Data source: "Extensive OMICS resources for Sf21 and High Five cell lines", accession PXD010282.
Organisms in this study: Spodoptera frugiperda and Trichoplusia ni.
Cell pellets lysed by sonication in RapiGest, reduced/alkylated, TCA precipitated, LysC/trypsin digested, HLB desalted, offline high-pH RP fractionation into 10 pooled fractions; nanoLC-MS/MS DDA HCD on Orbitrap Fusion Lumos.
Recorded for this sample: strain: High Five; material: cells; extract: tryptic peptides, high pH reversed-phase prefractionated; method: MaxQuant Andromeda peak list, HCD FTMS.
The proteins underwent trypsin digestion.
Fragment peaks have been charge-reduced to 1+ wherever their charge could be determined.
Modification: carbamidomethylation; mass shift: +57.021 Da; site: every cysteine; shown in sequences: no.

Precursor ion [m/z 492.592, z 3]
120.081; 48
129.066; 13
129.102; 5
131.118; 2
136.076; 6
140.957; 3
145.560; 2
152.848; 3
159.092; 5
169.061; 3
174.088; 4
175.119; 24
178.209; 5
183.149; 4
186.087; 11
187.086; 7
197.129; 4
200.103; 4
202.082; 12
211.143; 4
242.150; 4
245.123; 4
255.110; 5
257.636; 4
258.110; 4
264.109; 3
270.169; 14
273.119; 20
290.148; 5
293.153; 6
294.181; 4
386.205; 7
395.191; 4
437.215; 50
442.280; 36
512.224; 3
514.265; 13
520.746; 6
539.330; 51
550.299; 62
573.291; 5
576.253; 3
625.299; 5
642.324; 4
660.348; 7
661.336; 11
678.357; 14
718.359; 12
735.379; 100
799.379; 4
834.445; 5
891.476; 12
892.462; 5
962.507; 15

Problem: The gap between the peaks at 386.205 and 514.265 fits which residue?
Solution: The difference is 128.060, which corresponds to glutamine (Q), residue mass 128.059.

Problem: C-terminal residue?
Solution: Arginine, i.e. R.

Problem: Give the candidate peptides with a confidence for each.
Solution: NSALQAGVGQIFDR
Confidence in the match: high
Next best: none

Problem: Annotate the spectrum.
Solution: {"y6": 735.379, "y4": 550.299, "y3": 437.215, "F immonium": 120.081, "y1": 175.119, "b3": 273.119, "y9": 962.507, "y5": 678.357, "b5": 514.265, "int AG": 129.066, "y6-NH3": 718.359, "y8": 891.476, "b2": 202.082, "int GQ": 186.087, "y5-NH3": 661.336, "b4": 386.205, "y5-H2O": 660.348, "b7-NH3": 625.299, "y2": 290.148, "b3-H2O": 255.110, "y7": 834.445, "int LQ": 242.150, "int QA": 200.103, "b7": 642.324, "a2": 174.088, "a3": 245.123}